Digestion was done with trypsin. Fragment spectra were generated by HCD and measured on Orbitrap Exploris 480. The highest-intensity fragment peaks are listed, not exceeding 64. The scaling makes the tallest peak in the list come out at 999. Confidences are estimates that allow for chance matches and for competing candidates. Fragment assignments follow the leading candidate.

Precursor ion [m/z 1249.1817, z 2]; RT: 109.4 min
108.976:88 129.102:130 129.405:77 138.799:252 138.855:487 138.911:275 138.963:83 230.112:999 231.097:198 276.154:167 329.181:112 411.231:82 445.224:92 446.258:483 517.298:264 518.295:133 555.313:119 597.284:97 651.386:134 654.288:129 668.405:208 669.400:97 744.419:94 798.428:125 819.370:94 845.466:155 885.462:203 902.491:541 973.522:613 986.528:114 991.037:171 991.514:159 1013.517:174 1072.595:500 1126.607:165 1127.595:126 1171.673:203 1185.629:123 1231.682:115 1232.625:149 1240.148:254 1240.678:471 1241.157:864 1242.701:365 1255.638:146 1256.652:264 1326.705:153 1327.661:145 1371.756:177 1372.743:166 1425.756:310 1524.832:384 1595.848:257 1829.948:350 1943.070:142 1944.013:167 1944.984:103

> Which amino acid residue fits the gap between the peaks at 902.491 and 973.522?
The residue mass of alanine (A) is 71.037, which matches the gap of 71.031.

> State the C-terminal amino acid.
Lysine (K).

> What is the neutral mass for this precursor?
Computed: 2496.349 Da. Method: (m/z − 1.00728) × 2.

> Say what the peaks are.
129.102 [y1-18]; 230.112 [internal-AGT]; 276.154 [y2]; 329.181 [internal-TNL]; 446.258 [y4]; 517.298 [y5]; 651.386 [b6-17]; 668.405 [b6]; 744.419 [y7]; 798.428 [b15^2]; 845.466 [y8]; 885.462 [b8]; 902.491 [y9]; 973.522 [y10]; 991.037 [b19^2]; 1013.517 [b9]; 1072.595 [y11]; 1126.607 [b10]; 1171.673 [y12]; 1240.148 [parent-18^2]; 1240.678 [parent-17^2]; 1242.701 [y13]; 1255.638 [b11]; 1326.705 [b12]; 1371.756 [y14]; 1425.756 [b13]; 1524.832 [b14]; 1595.848 [b15]; 1829.948 [y18]

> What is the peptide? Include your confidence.
KLANQLGC(cam)QLEAVVAGTNLAGIEK (0.99)

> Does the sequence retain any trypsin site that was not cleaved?
Missed after K1; count 1.

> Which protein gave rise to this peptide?
Acryloyl-CoA reductase electron transfer subunit beta (acrA, A0A6N2VKM1, Bacteroides intestinalis), residues 28 to 51 (not unique: other genes encoding it, 3).

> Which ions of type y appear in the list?
y2, y4, y5, y7, y8, y9, y10, y11, y12, y13, y14 and y18.

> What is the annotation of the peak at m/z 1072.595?
Ion: y11. m/z: 1072.595. Corresponds to the last 11 residues (VAGTNLAGIEK), charge 1+.